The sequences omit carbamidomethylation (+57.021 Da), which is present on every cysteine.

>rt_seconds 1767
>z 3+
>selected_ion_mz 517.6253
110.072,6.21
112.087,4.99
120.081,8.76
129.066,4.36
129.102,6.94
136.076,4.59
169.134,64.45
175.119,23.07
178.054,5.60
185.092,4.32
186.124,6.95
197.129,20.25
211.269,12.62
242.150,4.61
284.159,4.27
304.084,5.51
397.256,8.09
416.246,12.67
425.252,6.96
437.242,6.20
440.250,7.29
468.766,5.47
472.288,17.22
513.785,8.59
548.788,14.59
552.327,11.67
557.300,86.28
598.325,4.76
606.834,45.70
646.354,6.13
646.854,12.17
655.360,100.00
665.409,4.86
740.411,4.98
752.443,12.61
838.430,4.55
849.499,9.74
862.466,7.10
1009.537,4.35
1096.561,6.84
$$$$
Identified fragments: 655.36 y12++; 557.30 y10++; 169.13 int(PV-CO); 606.83 y11++; 175.12 y1+; 197.13 int(PV); 472.29 y4+; 548.79 y10-NH3++; 120.08 Imm-F; 513.79 y9++; 440.25 y8++; 862.47 y8-NH3+; 1096.56 y10-NH3+; 110.07 Imm-H; 437.24 y12+++; 646.35 y12-H2O++; 112.09 Imm-R-NH3; 740.41 y14++; 598.33 y11-NH3++; 242.15 b3+; 129.07 b2+; 1009.54 y9-NH3+; 284.16 int(PVS)
Possible peptides: {"AGIPVSFGGHRPLSR": "99%"}
Modified residues: none | Formula: C69H111N23O18 | Share of listed intensity explained: 77% | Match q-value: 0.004 | Protein's organism: Homo sapiens | Cleavage: one end was not made by the enzyme

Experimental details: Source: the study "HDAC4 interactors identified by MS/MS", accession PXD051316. Sample: Homo sapiens. Conditions of this sample: strain: SK-LMS-1; material: cell lysate; genotype: HDAC4-GFP expression; treatment: HDAC4-GFP pull-down (GFP-Trap beads); extract: immunoprecipitate, in-gel trypsin digest; method: nano LC-MS/MS, Top20 data-dependent acquisition. Protein cleavage by trypsin. Fragmentation: HCD.